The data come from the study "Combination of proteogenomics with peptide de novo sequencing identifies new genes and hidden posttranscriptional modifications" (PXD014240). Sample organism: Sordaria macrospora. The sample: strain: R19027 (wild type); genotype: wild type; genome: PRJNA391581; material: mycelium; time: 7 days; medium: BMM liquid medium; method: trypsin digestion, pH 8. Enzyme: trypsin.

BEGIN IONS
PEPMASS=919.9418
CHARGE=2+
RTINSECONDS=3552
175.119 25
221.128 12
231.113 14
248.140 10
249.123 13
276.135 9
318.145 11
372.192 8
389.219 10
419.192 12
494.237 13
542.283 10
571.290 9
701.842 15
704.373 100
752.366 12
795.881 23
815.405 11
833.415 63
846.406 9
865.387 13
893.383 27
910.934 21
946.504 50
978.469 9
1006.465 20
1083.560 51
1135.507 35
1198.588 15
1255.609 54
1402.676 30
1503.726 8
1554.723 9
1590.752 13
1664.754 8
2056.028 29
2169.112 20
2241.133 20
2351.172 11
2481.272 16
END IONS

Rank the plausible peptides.
FTSTFGDHIEPLGFDR - very strong

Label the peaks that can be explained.
mz,ion
175.119,y1
221.128,a2
231.113,b2-H2O
249.123,b2
318.145,b3-H2O
419.192,b4-H2O
494.237,y4
542.283,y9(2+)
701.842,b13(2+)
704.373,y6
752.366,y13(2+)
795.881,y14(2+)
815.405,y7-H2O
833.415,y7
846.406,y15(2+)
865.387,a8
893.383,b8
910.934,parent-H2O(2+)
946.504,y8
978.469,a9
1006.465,b9
1083.560,y9
1135.507,b10
1198.588,y10
1255.609,y11
1402.676,b13
1503.726,y13
1590.752,y14
1664.754,b15

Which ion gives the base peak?
m/z 704.373 corresponds to y6, i.e. the last 6 residues (PLGFDR), charge 1+.

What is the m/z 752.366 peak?
mz=752.366; ion=y13(2+); description=the last 13 residues (TFGDHIEPLGFDR), charge 2+

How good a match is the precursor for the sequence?
The mass error is +3.0 ppm, as the calculated m/z is 919.9390.

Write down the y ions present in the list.
y1, y4, y6, y7, y8, y9, y10, y11, y13, y14 and y15.